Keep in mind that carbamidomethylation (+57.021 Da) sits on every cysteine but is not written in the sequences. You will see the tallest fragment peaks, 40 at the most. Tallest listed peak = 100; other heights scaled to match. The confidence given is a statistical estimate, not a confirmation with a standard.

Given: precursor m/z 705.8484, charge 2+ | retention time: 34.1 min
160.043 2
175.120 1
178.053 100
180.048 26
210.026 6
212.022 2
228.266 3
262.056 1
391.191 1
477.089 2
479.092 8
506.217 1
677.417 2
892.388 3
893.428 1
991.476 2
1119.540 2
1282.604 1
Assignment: KYQVGTIDDSER
Assignment confidence: 90%
Also possible: none in contention
Elemental formula: C59H95N17O23 | Precursor neutral mass: 1409.682 Da
Marked peaks:
y1: 175.120
y3: 391.191
y4: 506.217
y8: 892.388
y9: 991.476
y10: 1119.540
y11: 1282.604

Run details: The sample is from Temnothorax nylanderi. Digestion: trypsin. Mass spectrometer Q Exactive HF, fragmentation HCD.